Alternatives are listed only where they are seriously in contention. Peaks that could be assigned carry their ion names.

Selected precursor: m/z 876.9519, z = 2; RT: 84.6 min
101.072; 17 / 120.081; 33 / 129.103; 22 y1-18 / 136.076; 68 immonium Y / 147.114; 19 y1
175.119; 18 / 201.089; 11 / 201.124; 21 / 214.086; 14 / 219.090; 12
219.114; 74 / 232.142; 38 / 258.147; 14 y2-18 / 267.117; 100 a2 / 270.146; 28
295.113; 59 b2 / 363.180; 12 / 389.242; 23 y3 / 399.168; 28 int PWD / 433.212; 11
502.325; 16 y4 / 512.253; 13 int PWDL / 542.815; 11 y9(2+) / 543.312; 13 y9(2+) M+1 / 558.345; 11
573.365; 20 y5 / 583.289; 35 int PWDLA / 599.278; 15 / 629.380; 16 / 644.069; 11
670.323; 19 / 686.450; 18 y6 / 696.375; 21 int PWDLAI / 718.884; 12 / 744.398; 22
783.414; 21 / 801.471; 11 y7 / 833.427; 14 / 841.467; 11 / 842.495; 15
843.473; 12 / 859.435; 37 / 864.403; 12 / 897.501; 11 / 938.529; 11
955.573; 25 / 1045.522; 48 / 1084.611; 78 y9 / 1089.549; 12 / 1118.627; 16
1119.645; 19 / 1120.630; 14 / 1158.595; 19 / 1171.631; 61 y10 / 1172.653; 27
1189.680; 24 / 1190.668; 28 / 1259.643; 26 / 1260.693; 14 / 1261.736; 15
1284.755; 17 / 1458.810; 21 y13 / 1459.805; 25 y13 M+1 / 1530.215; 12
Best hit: YMSSLSPWDLAILEK, confident, 99%
Modified residues: none; Chemical formula: C81H125N17O24S; Precursor mass error: +5.0 ppm; Explained intensity: 44%; Backbone bonds with an ion: 9 of 14; Protein: Protein ATP12, mitochondrial (ATP12, P22135); Residues: 233-247; Precursor neutral mass: 1751.889 Da

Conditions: The sample was sourced from Saccharomyces cerevisiae. Digestion: trypsin. The method of fragmentation was HCD.